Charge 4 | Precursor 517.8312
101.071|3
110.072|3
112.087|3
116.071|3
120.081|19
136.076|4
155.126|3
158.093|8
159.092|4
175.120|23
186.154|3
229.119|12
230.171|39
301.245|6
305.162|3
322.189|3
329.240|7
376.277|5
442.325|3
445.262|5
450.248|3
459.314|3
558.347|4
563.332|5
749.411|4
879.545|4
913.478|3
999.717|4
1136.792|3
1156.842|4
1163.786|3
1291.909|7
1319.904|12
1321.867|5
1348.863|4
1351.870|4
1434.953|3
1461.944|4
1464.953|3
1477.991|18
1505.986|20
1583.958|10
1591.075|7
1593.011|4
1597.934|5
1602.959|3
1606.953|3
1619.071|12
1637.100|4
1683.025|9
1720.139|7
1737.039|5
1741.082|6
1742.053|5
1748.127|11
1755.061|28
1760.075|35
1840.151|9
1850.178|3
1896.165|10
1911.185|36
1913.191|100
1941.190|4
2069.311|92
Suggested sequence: (tmt)-VIK(tmt)K(tmt)YWLQFR, confident
Mods: a TMT 6/10/11-plex tag on the N-terminus, a TMT 6/10/11-plex tag on K3 and a TMT 6/10/11-plex tag on K4
Calculated mass: 2067.2966 Da
Mass error: -0.4 ppm
Explained intensity: 32%
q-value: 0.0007
Source protein: Putative phospholipase B-like 2 (PLBD2, Q8NHP8)
Position in protein: 273-282
Organism: Homo sapiens
Residues whose order the peaks leave open: none
Ions assigned:
  101.071 immonium Q
  112.087 immonium R-NH3
  120.081 immonium F
  136.076 immonium Y
  158.093 y1-NH3
  159.092 immonium W
  175.120 y1
  230.171 cleaved tag
  301.245 a1
  305.162 y2-NH3
  322.189 y2
  329.240 b1
  442.325 b2
  450.248 y3
  563.332 y4
  749.411 y5
  1156.842 b4
  1291.909 a5
  1319.904 b5
  1477.991 a6
  1505.986 b6
  1591.075 a7
  1619.071 b7

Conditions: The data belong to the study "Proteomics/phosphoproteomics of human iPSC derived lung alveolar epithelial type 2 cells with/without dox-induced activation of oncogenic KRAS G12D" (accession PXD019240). The sample was taken from Homo sapiens. The sample: strain: iPSC line with NKX2-1 GFP and SFTPC tdTomato reporters; material: iPSC-derived alveolar epithelial type 2 cells; genotype: doxycycline-inducible KRAS G12D in AAVS1; extract: whole proteome; tmt mix: doxycycline vs vehicle. Digest: trypsin. Which instrument? Q Exactive HF-X. Processing: isotope clusters collapsed and converted to charge 1; other peaks left as measured.